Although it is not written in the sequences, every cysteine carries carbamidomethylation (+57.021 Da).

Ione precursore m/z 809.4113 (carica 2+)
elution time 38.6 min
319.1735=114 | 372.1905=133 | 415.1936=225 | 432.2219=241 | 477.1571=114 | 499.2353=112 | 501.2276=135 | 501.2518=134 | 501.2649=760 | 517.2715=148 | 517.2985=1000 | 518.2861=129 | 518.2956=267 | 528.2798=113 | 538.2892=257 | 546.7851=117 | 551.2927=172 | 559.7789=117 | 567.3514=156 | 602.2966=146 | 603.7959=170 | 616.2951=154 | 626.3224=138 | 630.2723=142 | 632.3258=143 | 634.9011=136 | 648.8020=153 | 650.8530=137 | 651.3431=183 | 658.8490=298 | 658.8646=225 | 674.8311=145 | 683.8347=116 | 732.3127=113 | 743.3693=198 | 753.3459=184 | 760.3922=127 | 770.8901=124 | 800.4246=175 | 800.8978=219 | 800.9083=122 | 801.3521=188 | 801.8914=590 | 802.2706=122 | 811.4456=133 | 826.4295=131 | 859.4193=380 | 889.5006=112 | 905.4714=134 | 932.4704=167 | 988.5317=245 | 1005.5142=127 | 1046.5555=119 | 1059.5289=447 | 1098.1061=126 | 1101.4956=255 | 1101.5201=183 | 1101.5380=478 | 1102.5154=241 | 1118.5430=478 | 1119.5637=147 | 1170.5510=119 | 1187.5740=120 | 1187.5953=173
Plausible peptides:
#1 N[Ammonia-loss]GFIQSLKDDPSVSK (confidence 30%)
#2 NGFIQ[Ammonia-loss]SLKDDPSVSK (confidence 10%)
#3 other (confidence 60%)
Same sequence; the site is what is uncertain.
Observed mass: 1616.808 Da
Peak annotations for the first candidate:
* 415.1936 = b4
* 517.2985 = y5
* 538.2892 = y10^2+
* 632.3258 = y6
* 658.8490 = y12^2+
* 683.8347 = b13-H2O^2+
* 743.3693 = b7
* 800.8978 = precursor-NH3^2+
* 988.5317 = y9
* 1101.5201 = b10
* 1102.5154 = b10 isotope

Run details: Sample: Candidatus Lokiarchaeum ossiferum. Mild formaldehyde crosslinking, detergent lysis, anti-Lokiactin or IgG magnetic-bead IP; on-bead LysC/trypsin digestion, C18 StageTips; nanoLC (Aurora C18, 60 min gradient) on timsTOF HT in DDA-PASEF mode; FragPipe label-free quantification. Protease for the digest: trypsin. The mass spectrometer was timsTOF HT.